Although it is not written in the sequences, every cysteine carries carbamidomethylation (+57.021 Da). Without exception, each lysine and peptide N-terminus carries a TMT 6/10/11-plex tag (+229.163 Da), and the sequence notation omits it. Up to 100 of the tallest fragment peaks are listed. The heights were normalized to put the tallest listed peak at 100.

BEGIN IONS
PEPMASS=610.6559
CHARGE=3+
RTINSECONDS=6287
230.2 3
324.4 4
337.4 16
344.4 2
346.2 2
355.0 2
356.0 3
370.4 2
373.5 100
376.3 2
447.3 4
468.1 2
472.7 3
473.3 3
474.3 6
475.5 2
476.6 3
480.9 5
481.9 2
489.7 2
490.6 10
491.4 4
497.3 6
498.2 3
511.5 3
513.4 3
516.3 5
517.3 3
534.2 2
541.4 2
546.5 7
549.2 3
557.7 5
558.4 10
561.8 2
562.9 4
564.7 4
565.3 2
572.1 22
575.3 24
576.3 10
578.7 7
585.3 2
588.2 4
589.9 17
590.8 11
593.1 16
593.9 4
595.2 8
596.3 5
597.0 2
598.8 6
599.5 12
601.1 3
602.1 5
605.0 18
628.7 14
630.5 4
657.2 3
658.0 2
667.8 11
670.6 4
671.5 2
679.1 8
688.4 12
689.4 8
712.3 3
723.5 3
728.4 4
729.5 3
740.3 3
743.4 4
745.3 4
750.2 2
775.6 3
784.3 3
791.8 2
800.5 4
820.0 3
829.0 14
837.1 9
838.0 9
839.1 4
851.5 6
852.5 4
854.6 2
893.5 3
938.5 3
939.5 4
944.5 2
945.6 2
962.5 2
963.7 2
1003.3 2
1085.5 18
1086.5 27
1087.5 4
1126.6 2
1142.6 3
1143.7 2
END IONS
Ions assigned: 346.2: y3 | 373.5: b4++ | 474.3: y4 | 490.6: b6++ | 558.4: y5-NH3 | 572.1: b7++ | 575.3: y5 | 576.3: y5 13C | 605.0: parent-H2O+++ | 628.7: b8++ | 630.5: b3 | 679.1: b9++ | 688.4: y6 | 851.5: y7 | 852.5: y7 13C | 938.5: y8 | 1085.5: y9 | 1142.6: b7 | 1143.7: b7 13C
Candidate peptides: {"RFPDFSYITQNGR": "99%"}
Molecular formula: C80[13C]4H125N22[15N]O23
Explained intensity: 42%
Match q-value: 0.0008
From protein: Integrator complex subunit 11 (INTS11, Q5TA45)
Taxon: Homo sapiens
Observed mass: 1828.946 Da
Stretches of unproven order: R1-P3, N11-R13

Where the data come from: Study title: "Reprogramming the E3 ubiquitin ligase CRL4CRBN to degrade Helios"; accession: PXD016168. Sample origin: Homo sapiens. Protease used: trypsin. These are CID spectra acquired on Orbitrap Fusion Lumos. Fragment tolerance: 0.5 m/z.